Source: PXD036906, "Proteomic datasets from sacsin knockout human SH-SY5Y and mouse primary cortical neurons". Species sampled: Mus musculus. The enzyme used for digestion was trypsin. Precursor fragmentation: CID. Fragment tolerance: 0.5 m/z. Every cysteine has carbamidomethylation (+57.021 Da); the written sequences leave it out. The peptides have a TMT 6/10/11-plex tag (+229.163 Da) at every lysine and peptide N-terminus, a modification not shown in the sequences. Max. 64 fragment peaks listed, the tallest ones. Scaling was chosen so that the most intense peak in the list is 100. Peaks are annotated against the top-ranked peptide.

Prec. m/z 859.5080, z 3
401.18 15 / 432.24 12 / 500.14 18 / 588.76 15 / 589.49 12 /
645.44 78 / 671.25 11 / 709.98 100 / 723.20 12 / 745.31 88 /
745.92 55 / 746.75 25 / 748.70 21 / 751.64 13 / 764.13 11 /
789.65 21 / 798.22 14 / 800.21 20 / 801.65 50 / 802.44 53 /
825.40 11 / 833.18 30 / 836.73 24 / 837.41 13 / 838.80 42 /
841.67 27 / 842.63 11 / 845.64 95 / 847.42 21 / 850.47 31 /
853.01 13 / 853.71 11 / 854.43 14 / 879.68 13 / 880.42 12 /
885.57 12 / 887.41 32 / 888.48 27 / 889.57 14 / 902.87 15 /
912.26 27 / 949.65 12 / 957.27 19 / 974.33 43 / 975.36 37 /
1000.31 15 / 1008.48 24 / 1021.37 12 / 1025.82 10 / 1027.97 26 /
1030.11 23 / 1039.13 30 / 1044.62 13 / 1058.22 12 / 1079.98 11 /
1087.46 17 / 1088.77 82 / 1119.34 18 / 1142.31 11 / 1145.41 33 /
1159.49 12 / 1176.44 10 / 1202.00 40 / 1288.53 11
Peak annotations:
401.18	y(3)+
887.41	y(8)+
974.33	y(9)+
1087.46	y(10)+
432.24	b(3)++
588.76	b(6)++
645.44	b(7)++
709.98	b(8)++
745.31	b(9)++
802.44	b(10)++
845.64	b(11)++
1039.13	b(15)++
1088.77	b(16)++
1145.41	b(17)++
1202.00	b(18)++
1030.11	b(15)-H2O++
853.71	prec-H2O+++
Leading candidate: KFEAEILEAISSNSVVIIR, very high
PTMs: only the fixed ones
Calculated mass: 2575.4991 Da
Error: +1.2 ppm
Protein match: ATP-dependent RNA helicase A (Dhx9, O70133)
Residues: 394-412
Protein's organism: Mus musculus
Measured neutral mass: 2575.502 Da